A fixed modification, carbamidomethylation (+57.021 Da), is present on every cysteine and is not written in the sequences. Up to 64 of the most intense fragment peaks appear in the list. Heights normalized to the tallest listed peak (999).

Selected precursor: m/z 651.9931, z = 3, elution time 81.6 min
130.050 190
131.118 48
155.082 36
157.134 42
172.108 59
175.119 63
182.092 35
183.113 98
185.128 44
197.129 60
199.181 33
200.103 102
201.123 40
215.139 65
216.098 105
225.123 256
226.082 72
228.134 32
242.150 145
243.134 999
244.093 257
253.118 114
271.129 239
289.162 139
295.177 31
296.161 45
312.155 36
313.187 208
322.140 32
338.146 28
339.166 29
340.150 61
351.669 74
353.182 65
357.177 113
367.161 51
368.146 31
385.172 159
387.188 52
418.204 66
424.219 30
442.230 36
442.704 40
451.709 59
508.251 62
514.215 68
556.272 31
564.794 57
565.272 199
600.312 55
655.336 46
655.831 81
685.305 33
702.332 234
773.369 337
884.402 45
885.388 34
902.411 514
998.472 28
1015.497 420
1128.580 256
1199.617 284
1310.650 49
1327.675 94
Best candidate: (+42.01)-DLNELQALIEAHFENR (firm)
Elemental formula: C85H132N24O29
Error: -0.9 ppm
Explained intensity: 86%
Identified fragments:
a1	130.050
int. AL-CO	157.134
int. QA-CO	172.108
y1	175.119
int. AL	185.128
int. QA	200.103
int. NE-CO	216.098
int. NE-H2O	226.082
int. LN	228.134
int. LQ	242.150
a2	243.134
int. NE	244.093
b2-H2O	253.118
b2	271.129
y2	289.162
int. LQA	313.187
int. EAH	338.146
y5++	351.669
a3	357.177
b3-H2O	367.161
b3-NH3	368.146
b3	385.172
y6++	387.188
y3	418.204
int. ELQA	442.230
y7-H2O++	442.704
y7++	451.709
y8++	508.251
b4	514.215
y9++	564.794
y4	565.272
y10++	600.312
y11-H2O++	655.336
y11-NH3++	655.831
y5-NH3	685.305
y5	702.332
y6	773.369
y7-H2O	884.402
y7-NH3	885.388
y7	902.411
y8-NH3	998.472
y8	1015.497
y9	1128.580
y10	1199.617
y11-NH3	1310.650
y11	1327.675

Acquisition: Sample from Homo sapiens. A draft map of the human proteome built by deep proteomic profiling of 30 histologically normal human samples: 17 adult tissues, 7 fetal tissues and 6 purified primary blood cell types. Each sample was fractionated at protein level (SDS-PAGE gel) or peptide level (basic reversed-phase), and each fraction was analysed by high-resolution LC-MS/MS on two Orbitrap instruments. Conditions of this sample: clinical group: histologically normal; time: fetal; material: heart; extract: SDS-PAGE gel protein fractionation; method: gel fractionation, LTQ Orbitrap Velos; fraction: 17. Proteins were cut into peptides with trypsin. Ion dissociation was performed by HCD.